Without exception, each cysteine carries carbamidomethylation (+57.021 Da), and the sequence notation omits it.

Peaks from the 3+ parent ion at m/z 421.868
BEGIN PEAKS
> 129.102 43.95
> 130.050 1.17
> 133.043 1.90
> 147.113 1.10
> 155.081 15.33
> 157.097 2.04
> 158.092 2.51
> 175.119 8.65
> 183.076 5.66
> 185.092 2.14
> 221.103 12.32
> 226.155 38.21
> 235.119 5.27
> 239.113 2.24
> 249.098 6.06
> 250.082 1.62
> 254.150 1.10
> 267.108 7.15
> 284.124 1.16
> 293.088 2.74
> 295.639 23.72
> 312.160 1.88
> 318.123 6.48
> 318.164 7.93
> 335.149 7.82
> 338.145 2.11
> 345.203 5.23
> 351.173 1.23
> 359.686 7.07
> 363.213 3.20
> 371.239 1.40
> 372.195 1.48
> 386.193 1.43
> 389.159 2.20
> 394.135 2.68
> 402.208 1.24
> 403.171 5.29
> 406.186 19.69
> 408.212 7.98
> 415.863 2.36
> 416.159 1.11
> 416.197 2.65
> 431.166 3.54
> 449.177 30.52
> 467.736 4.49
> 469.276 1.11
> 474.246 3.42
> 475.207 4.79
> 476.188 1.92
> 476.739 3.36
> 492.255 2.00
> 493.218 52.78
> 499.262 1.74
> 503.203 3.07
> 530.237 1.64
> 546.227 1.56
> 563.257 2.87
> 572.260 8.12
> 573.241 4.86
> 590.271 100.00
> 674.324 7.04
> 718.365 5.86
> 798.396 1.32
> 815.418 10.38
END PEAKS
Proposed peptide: (-17.03)-QAEHPKPSACR
Confidence: 0.99
Modifications: cyclisation to pyroglutamate on the N-terminus | Protein: Cyclin-dependent kinase inhibitor 1B (CDKN1B, P46527) | Protein positions: 20-30 | Taxon: Homo sapiens | Measured neutral mass: 1262.582 Da | Order not fixed by the main ion series: Q1-A2
Matched peaks: 590.271 y(5)+, 493.218 y(4)+, 226.155 int. PK, 449.177 b(4)+, 295.639 y(5)++, 406.186 y(3)+, 155.081 a(2)+, 815.418 y(7)+, 175.119 y(1)+, 572.260 y(5)-H2O+, 408.212 y(7)++, 318.164 y(8)+++, 335.149 y(2)+, 267.108 int. EH, 359.686 y(6)++, 674.324 b(6)+, 318.123 y(2)-NH3+, 249.098 int. EH-H2O, 718.365 y(6)+, 183.076 b(2)+, 235.119 int. HP, 573.241 y(5)-NH3+, 475.207 y(4)-H2O+, 467.736 y(8)-H2O++, 431.166 b(4)-H2O+, 476.739 y(8)++, 363.213 int. HPK, 416.197 parent-H2O+++ isotope, 158.092 y(1)-NH3+, 415.863 parent-H2O+++, 239.113 int. EH-CO, 389.159 y(3)-NH3+, 185.092 int. PS, 338.145 int. AEH, 157.097 int. PS-CO, 492.255 int. EHPK, 476.188 y(4)-NH3+, 133.043 imm. C(cam), 546.227 b(5)+, 386.193 b(7)++, 798.396 y(7)-NH3+, 351.173 y(6)-NH3++, 284.124 a(3)+, 416.159 int. PSAC

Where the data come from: The analysed material came from Homo sapiens. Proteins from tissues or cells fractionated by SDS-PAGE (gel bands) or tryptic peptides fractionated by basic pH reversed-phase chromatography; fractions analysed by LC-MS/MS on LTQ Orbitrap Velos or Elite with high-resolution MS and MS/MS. Recorded for this sample: clinical group: histologically normal; time: adult; material: CD4+ T cells; extract: basic reversed-phase peptide fractionation; method: basic reversed-phase fractionation, LTQ Orbitrap Elite; fraction: 03. The sample was digested using trypsin. The spectra were recorded with HCD fragmentation.